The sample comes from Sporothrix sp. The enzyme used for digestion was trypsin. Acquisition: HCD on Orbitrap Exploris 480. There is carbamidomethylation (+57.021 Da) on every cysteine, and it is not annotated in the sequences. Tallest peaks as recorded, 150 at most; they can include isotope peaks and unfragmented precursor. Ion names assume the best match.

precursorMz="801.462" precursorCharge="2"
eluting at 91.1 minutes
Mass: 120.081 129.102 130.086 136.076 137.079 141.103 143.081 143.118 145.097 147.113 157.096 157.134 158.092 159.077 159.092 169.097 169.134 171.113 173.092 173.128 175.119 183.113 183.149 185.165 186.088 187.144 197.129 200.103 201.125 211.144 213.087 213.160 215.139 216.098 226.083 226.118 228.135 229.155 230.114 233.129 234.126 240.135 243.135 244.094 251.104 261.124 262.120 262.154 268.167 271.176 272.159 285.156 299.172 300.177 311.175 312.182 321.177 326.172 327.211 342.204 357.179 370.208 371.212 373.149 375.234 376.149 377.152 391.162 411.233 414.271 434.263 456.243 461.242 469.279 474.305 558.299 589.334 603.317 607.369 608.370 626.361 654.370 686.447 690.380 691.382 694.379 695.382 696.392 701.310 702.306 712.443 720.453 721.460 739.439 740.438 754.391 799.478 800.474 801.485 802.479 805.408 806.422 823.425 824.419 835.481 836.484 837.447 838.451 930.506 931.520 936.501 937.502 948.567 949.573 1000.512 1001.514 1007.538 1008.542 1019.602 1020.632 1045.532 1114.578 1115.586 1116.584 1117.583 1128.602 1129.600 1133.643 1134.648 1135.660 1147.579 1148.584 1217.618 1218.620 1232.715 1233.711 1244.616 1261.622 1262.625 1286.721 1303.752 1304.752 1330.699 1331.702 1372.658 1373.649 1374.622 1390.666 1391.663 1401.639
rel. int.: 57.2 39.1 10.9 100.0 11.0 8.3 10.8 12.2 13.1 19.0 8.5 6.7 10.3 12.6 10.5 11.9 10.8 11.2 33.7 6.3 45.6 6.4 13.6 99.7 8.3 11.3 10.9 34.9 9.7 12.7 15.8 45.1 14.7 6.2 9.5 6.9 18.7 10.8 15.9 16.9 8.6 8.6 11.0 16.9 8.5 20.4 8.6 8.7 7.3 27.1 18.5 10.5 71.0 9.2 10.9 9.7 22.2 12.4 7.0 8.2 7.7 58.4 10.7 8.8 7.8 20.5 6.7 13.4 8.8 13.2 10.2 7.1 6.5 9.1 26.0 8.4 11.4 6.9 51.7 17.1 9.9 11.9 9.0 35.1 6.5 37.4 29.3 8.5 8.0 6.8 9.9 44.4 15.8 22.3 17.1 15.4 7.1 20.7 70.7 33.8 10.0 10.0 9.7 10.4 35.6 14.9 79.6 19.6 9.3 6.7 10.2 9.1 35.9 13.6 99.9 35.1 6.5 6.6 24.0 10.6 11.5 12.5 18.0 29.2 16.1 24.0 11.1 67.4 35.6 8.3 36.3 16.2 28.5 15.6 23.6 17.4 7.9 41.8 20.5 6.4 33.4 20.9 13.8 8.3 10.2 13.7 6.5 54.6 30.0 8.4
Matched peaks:
y1	175.119
y2	312.182
y5	607.369
y6	720.453
y7	835.481
y8	948.567
y9	1019.602
y10	1133.643
y11	1232.715
y12	1303.752
b1	143.081
b2	200.103
b3	299.172
b4	370.208
b5	469.279
y1-NH3	158.092
y12-NH3	1286.721
a3	271.176
int GVA	228.135
int AVN	285.156
int DIP	326.172
int LDI	342.204
b3+i	300.177
b4+i	371.212
y5+i	608.370
y6+i	721.460
y7+i	836.484
y8+i	949.573
y10+i	1134.648
y10+2i	1135.660
y11+i	1233.711
y12+i	1304.752
Suggested sequence: [+43.0058]-VGVAVNALDIPVVHR - 85%; something else - 15%
Modified residues: carbamylation on the N-terminus | Monoisotopic mass: 1600.9049 Da | Share of listed intensity explained: 27% | Backbone bonds with an ion: 12 of 14 | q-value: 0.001 | Measured neutral mass: 1600.909 Da